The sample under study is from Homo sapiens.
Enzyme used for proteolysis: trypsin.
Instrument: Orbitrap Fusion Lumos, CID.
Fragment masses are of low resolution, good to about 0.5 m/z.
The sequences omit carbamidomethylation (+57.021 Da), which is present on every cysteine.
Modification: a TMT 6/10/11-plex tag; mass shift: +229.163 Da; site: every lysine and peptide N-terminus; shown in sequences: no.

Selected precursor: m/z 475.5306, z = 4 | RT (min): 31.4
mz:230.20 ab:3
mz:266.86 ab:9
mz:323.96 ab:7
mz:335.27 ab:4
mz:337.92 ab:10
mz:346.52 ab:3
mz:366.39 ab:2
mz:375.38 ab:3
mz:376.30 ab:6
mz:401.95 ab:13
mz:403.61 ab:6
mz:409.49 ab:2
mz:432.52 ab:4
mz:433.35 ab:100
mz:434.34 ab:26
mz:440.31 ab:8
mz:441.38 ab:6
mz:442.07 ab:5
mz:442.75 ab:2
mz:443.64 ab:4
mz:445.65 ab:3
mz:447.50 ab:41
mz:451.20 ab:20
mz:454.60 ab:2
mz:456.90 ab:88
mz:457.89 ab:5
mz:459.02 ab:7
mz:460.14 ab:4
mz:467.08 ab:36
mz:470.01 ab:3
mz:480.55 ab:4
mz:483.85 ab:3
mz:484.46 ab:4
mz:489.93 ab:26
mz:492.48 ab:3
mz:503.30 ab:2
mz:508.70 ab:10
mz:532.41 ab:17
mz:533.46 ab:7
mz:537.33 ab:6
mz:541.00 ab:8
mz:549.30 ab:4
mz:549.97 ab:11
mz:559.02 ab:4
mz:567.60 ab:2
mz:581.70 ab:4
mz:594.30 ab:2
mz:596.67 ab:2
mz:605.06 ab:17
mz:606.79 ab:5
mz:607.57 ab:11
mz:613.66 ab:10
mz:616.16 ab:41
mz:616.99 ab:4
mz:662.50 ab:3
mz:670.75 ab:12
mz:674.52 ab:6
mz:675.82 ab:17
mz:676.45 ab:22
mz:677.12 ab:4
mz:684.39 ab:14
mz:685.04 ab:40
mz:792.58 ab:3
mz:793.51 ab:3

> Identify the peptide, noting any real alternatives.
PLPHQNVTNHVGK
Reliability: 0.99
Next best: n/a

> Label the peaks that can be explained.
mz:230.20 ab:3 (?)
mz:266.86 ab:9 (y_3²⁺)
mz:323.96 ab:7 (?)
mz:335.27 ab:4 (?)
mz:337.92 ab:10 (b_4²⁺)
mz:346.52 ab:3 (?)
mz:366.39 ab:2 (?)
mz:375.38 ab:3 (?)
mz:376.30 ab:6 (y_1)
mz:401.95 ab:13 (b_5²⁺)
mz:403.61 ab:6 (?)
mz:409.49 ab:2 (?)
mz:432.52 ab:4 (?)
mz:433.35 ab:100 (y_2)
mz:434.34 ab:26 (y_2 13C)
mz:440.31 ab:8 (b_2)
mz:441.38 ab:6 (?)
mz:442.07 ab:5 (?)
mz:442.75 ab:2 (?)
mz:443.64 ab:4 (?)
mz:445.65 ab:3 (?)
mz:447.50 ab:41 (?)
mz:451.20 ab:20 (?)
mz:454.60 ab:2 (?)
mz:456.90 ab:88 (b_10³⁺)
mz:457.89 ab:5 (?)
mz:459.02 ab:7 (?)
mz:460.14 ab:4 (?)
mz:467.08 ab:36 (?)
mz:470.01 ab:3 (?)
mz:480.55 ab:4 (?)
mz:483.85 ab:3 (?)
mz:484.46 ab:4 (?)
mz:489.93 ab:26 (b_11³⁺)
mz:492.48 ab:3 (?)
mz:503.30 ab:2 (?)
mz:508.70 ab:10 (b_7²⁺ or b_12³⁺)
mz:532.41 ab:17 (y_3)
mz:533.46 ab:7 (y_3 13C)
mz:537.33 ab:6 (b_3)
mz:541.00 ab:8 (?)
mz:549.30 ab:4 (?)
mz:549.97 ab:11 (?)
mz:559.02 ab:4 (?)
mz:567.60 ab:2 (?)
mz:581.70 ab:4 (?)
mz:594.30 ab:2 (?)
mz:596.67 ab:2 (?)
mz:605.06 ab:17 (?)
mz:606.79 ab:5 (?)
mz:607.57 ab:11 (?)
mz:613.66 ab:10 (y_9²⁺)
mz:616.16 ab:41 (b_9²⁺)
mz:616.99 ab:4 (?)
mz:662.50 ab:3 (?)
mz:670.75 ab:12 (?)
mz:674.52 ab:6 (b_4)
mz:675.82 ab:17 (?)
mz:676.45 ab:22 (?)
mz:677.12 ab:4 (?)
mz:684.39 ab:14 (b_10²⁺)
mz:685.04 ab:40 (?)
mz:792.58 ab:3 (?)
mz:793.51 ab:3 (?)

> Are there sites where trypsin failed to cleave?
None were missed.